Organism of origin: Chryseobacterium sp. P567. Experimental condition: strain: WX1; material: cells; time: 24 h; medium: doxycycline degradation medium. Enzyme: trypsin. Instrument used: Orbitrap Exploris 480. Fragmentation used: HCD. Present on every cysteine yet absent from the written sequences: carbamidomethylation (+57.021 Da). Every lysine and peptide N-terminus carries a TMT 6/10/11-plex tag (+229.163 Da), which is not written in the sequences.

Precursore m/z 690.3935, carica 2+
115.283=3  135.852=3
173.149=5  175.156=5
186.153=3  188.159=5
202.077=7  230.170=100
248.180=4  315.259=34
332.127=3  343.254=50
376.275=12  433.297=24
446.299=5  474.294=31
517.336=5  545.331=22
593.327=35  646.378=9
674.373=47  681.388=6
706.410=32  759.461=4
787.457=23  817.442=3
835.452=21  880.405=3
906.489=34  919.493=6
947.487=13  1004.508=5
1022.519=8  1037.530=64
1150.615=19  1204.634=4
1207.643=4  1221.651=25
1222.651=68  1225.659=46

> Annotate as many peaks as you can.
cleaved tag 230.170, a1 315.259, internal MAE 332.127, b1 343.254, y1 376.275, y2 433.297, a2 446.299, b2 474.294, a3 517.336, b3 545.331, y3 593.327, a4 646.378, b4 674.373, precursor-H2O 2+ 681.388, y4 706.410, a5 759.461, b5 787.457, y5-H2O 817.442, y5 835.452, y6 906.489, a6 919.493, b6 947.487, b7 1004.508, y7 1037.530

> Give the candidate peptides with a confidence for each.
IMAELCGK (confident)

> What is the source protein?
Pyruvate dehydrogenase E1 component subunit alpha (pdhA, A0A1Z3VZI6, Chryseobacterium indologenes), residues 83 to 90 (not unique: other genes encoding it, 1).

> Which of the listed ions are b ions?
b1, b2, b3, b4, b5, b6 and b7.

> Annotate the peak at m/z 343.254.
m/z 343.254, ion b1, the first residue (I), charge 1+.

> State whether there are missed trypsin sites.
Missed sites: 0.